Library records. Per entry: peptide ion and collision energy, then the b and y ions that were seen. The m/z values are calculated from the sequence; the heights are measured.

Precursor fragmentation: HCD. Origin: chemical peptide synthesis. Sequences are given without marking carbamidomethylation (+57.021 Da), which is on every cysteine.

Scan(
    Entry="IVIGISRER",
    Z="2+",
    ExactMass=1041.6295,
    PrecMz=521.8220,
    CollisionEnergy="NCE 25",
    MZ=[175.119, 213.160, 326.244, 359.204, 383.265, 415.746, 465.280, 496.349, 547.295, 660.379, 717.400, 739.482, 830.484, 868.525],
    rel_int=[100, 75, 8, 13, 16, 75, 25, 8, 16, 5, 34, 7, 37, 65],
    ion=["y1+", "b2+", "b3+", "y6++", "b4+", "y7++", "y8++", "b5+", "y4+", "y5+", "y6+", "b7+", "y7+", "b8+"]
)

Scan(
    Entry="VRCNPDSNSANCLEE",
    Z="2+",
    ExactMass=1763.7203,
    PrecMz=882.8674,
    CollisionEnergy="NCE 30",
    MZ=[148.060, 256.177, 277.103, 390.187, 416.207, 472.206, 515.722, 530.250, 550.218, 551.241, 608.262, 627.303, 664.261, 688.278, 742.330, 744.820, 809.341, 822.330, 829.362, 943.405, 1030.437, 1101.474, 1215.517, 1235.484, 1375.548, 1488.632],
    rel_int=[8, 15, 20, 13, 8, 4, 15, 70, 16, 12, 31, 7, 9, 100, 52, 9, 10, 3, 25, 40, 23, 58, 56, 10, 26, 16],
    ion=["y1+", "b2+", "y2+", "y3+", "b3+", "b8++", "b9++", "b4+", "y4+", "b10++", "b11++", "b5+", "y5+", "b12++", "b6+", "b13++", "b14++", "y7+", "b7+", "b8+", "b9+", "b10+", "b11+", "y11+", "b12+", "b13+"]
)

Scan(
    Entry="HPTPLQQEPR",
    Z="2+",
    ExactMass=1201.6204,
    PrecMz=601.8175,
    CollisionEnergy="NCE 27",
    MZ=[235.119, 272.172, 336.167, 401.214, 434.238, 484.762, 529.273, 533.288, 657.331, 674.362, 770.416, 802.421, 867.468, 931.463, 968.516, 1065.569],
    rel_int=[100, 41, 11, 2, 43, 12, 3, 79, 6, 2, 3, 1, 57, 18, 56, 38],
    ion=["b2+", "y2+", "b3+", "y3+", "y7++", "y8++", "y4+", "y9++", "y5+", "b6+", "y6+", "b7+", "y7+", "b8+", "y8+", "y9+"]
)

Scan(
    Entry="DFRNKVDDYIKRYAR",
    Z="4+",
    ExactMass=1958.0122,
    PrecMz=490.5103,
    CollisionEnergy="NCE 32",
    MZ=[175.119, 246.156, 263.103, 283.164, 323.859, 331.174, 347.211, 362.201, 380.709, 400.544, 403.753, 409.219, 419.204, 433.567, 438.222, 476.265, 485.285, 495.736, 514.279, 517.607, 533.247, 542.799, 565.320, 566.313, 600.312, 615.336, 649.846, 661.342, 693.415, 760.410, 875.437],
    rel_int=[5, 1, 1, 1, 1, 3, 1, 2, 20, 1, 4, 3, 2, 4, 7, 2, 35, 3, 1, 1, 4, 34, 1, 6, 100, 2, 20, 17, 1, 1, 1],
    ion=["y1+", "y2+", "b2+", "y4++", "y7+++", "b5++", "y5++", "y8+++", "b6++", "y9+++", "y6++", "y3+", "b3+", "y10+++", "b7++", "y11+++", "y7++", "b8++", "y12+++", "b12+++", "b4+", "y8++", "y4+", "y13+++", "y9++", "y14+++", "y10++", "b5+", "y5+", "b6+", "b7+"]
)